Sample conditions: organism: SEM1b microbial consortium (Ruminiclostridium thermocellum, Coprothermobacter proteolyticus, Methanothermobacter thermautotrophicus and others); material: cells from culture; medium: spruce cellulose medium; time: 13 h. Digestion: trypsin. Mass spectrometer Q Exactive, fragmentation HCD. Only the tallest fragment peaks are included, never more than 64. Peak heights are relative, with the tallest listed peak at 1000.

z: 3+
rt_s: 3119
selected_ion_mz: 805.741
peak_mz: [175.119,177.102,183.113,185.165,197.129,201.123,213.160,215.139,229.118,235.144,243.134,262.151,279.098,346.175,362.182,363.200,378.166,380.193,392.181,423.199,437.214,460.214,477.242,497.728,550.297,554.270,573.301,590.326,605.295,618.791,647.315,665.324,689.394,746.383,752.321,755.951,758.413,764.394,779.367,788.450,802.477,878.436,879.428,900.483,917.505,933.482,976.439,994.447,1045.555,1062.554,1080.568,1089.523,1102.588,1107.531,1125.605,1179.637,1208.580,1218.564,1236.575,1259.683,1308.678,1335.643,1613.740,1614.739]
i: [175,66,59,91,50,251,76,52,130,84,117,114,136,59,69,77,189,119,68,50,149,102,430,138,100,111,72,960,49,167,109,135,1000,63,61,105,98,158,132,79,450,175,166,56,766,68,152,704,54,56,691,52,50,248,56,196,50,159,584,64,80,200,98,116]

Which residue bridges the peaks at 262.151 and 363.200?
With a residue mass of 101.048, threonine (T) matches the gap of 101.049.

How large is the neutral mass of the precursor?
The value is 2414.201 Da, the product of (m/z − 1.00728) and 3.

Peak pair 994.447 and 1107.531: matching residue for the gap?
Measured gap 113.084 versus residue mass 113.084: a match to leucine or isoleucine (L/I).

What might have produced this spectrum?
{"EIHGIDVDDLEVYDIVINTSR": 0.99}

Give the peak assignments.
| m/z | ion |
|---|---|
| 689.394 | y6 |
| 590.326 | y5 |
| 917.505 | y8 |
| 994.447 | b9 |
| 1080.568 | y9 |
| 1236.575 | b11 |
| 802.477 | y7 |
| 477.242 | y4 |
| 201.123 | int(ID-CO) |
| 1107.531 | b10 |
| 1335.643 | b12 |
| 1179.637 | y10 |
| 378.166 | int(VYD) |
| 175.119 | y1 |
| 618.791 | b11++ |
| 879.428 | b8 |
| 1218.564 | b11-H2O |
| 764.394 | b7 |
| 976.439 | b9-H2O |
| 437.214 | b4 |
| 497.728 | b9++ |
| 279.098 | int(YD) |
| 665.324 | b6 |
| 229.118 | int(ID) |
| 380.193 | b3 |
| 243.134 | b2 |
| 1614.739 | b14 M+1 |
| 262.151 | y2 |
| 554.270 | b10++ |
| 647.315 | b6-H2O |
| 460.214 | y4-NH3 |
| 550.297 | b5 |
| 1613.740 | b14 |
| 185.165 | int(IV-CO) |
| 1308.678 | y11 |
| 363.200 | y3 |
| 213.160 | int(IV) |
| 573.301 | y5-NH3 |
| 362.182 | b3-H2O |
| 392.181 | int(EVY) |
| 746.383 | b7-H2O |
| 346.175 | y3-NH3 |
| 900.483 | y8-NH3 |
| 1062.554 | y9-H2O |
| 1089.523 | b10-H2O |
| 215.139 | a2 |
| 423.199 | int(HGID) |
| 1208.580 | a11 |